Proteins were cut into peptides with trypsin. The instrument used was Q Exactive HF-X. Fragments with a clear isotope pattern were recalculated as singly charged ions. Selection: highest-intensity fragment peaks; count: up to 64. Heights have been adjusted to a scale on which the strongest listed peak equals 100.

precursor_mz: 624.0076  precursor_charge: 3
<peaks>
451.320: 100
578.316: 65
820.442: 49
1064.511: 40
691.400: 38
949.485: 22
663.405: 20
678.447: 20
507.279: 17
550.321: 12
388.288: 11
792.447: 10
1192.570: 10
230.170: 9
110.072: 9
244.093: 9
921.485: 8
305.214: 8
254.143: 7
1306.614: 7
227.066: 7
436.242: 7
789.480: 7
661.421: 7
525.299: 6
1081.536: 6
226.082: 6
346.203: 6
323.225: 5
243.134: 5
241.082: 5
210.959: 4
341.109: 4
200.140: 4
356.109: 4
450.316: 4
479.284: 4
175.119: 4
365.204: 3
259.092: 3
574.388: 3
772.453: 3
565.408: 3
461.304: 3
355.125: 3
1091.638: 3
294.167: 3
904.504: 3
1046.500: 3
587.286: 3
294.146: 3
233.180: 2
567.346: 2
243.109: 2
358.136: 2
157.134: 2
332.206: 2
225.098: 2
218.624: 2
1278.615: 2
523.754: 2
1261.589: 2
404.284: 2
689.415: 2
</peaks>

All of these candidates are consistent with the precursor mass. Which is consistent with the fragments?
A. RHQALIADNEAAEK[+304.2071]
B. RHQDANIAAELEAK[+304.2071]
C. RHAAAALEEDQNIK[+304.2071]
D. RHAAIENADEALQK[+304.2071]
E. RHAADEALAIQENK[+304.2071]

C fits best.

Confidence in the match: almost certain, 99%
Fragment ions:
110.072	Imm-H
218.624	b4 2+
241.082	int. EE-H2O
243.109	int. QN
243.134	int. LE
244.093	int. DQ
254.143	b5 2+
259.092	int. EE
294.167	b2
305.214	tag ion
346.203	b7 2+
358.136	int. DQN
365.204	b3
436.242	b4
451.320	y1
479.284	a5
507.279	b5
523.754	b10-H2O 2+
550.321	a6
578.316	b6
661.421	y3-NH3
663.405	a7
678.447	y3
691.400	b7
789.480	y4-NH3
792.447	a8
820.442	b8
904.504	y5-NH3
921.485	a9
949.485	b9
1046.500	b10-H2O
1064.511	b10
1192.570	b11
1278.615	a12
1306.614	b12